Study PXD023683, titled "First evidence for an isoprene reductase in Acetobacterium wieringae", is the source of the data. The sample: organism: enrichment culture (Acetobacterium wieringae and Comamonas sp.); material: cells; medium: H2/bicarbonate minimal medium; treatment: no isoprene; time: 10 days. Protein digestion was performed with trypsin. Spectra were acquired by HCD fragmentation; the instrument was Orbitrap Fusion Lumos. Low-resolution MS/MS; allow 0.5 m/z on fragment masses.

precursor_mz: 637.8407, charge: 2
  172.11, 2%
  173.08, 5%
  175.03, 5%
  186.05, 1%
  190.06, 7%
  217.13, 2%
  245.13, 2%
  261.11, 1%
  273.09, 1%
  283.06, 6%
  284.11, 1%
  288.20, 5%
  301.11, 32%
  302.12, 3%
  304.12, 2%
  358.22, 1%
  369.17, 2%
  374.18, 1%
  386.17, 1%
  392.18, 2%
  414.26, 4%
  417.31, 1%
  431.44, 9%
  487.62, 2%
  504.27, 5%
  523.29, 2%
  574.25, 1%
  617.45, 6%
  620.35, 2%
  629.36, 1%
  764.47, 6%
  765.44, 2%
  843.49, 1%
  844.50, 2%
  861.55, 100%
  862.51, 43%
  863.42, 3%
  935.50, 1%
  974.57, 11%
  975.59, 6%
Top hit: DGQLPFLSEIR (near certain)
Mods: none; Mass error: +0.2 ppm; Backbone bonds with an ion: 8 of 10; Observed mass: 1273.667 Da; Residues the ladder does not order: D1-G2, S8-E9
Labelled peaks: 173.08 b2, 175.03 y1, 273.09 a3, 283.06 b3-H2O, 288.20 y2, 301.11 b3, 414.26 b4, 431.44 y7^2, 504.27 y4, 617.45 y5, 764.47 y6, 765.44 y6+i, 843.49 y7-H2O, 844.50 y7-NH3, 861.55 y7, 862.51 y7+i, 974.57 y8, 975.59 y8+i